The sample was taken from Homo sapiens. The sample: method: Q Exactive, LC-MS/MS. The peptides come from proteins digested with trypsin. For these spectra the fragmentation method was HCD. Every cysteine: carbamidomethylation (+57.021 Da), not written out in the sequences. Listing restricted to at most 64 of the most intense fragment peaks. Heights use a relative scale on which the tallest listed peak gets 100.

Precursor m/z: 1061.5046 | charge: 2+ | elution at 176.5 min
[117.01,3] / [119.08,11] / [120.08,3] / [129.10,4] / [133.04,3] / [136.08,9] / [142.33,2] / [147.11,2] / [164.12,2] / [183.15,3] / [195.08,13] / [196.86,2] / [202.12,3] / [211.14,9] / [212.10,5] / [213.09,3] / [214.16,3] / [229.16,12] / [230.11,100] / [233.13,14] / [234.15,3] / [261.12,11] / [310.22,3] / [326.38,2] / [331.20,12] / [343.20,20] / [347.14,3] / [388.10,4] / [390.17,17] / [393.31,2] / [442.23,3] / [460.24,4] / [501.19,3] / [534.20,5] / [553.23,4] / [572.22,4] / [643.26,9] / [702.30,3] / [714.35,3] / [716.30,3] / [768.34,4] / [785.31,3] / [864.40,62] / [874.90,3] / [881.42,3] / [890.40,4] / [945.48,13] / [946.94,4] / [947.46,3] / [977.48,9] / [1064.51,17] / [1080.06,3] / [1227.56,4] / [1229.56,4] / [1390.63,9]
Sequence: TQLPYEYYSLPFCQ(deam)PSK, probability 0.99
Precursor error: +8.6 ppm; From protein: Transmembrane 9 superfamily member 4 (TM9SF4, Q92544); Taxon: Homo sapiens; Precursor neutral mass: 2120.995 Da; Order not fixed by the main ion series: T1-Q2, P4-E6, P11-C13
Marked peaks:
120.08: imm(F)
129.10: y1-H2O+
133.04: imm(C(cam))
136.08: imm(Y)
147.11: y1+
183.15: LP-CO internal
202.12: a2+
211.14: LP internal
212.10: b2-H2O+
213.09: b2-NH3+
230.11: b2+
233.13: PY-CO internal
234.15: y2+
261.12: PY internal
331.20: y3+
343.20: b3+
390.17: PYE internal
442.23: y4-H2O+
460.24: y4+
534.20: PFCQ(deam) internal
553.23: PYEY internal
714.35: b6-H2O+
716.30: PYEYY internal
864.40: y7+
890.40: y14++
946.94: y15++
977.48: y8+
1064.51: y9+
1227.56: y10+
1390.63: y11+